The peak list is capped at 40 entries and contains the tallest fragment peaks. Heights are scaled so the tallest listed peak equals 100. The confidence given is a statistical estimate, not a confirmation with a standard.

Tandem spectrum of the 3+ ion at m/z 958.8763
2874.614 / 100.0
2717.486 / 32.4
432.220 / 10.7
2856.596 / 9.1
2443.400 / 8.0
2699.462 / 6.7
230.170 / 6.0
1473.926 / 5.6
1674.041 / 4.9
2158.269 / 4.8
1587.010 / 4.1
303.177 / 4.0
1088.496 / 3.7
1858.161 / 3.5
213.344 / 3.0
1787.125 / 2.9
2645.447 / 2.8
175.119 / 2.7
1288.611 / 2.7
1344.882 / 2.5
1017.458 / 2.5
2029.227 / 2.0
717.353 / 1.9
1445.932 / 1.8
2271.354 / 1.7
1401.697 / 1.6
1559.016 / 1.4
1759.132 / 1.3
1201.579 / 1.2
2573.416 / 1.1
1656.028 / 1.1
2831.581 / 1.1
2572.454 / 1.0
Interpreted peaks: precursor (2874.61); y4 (432.22); b17 (2443.40); intact tag (230.17); b7 (1473.93); b9 (1674.04); b14 (2158.27); b8 (1587.01); y3 (303.18); y11 (1088.50); b11 (1858.16); b10 (1787.13); y1 (175.12); y13 (1288.61); b6 (1344.88); y10 (1017.46); b13 (2029.23); y7 (717.35); a7 (1445.93); b15 (2271.35); y14 (1401.70); a8 (1559.02); a10 (1759.13); y12 (1201.58); b9-H2O (1656.03); b18 (2572.45)
Interpretation: (+229.16)-AK(+229.16)ESLK(+229.16)ELSLAGNELGDEGAR (confidence 0.99)
Modifications: a TMT 6/10/11-plex tag on the N-terminus, a TMT 6/10/11-plex tag on K2 and a TMT 6/10/11-plex tag on K6
Monoisotopic mass: 2873.6067 Da
Precursor mass error: +0.1 ppm
Share of listed intensity explained: 77%
Cleavages seen: 12 of 20
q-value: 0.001

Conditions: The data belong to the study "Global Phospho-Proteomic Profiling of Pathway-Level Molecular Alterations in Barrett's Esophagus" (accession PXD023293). Material from Homo sapiens was analysed. Sample details: material: esophageal biopsy; multiplexed: Barrett's esophagus, paired adjacent normal and non-Barrett's control biopsies. The sample was digested using trypsin. Data acquired on Q Exactive HF-X. Fragment peaks have been charge-reduced to 1+ wherever their charge could be determined.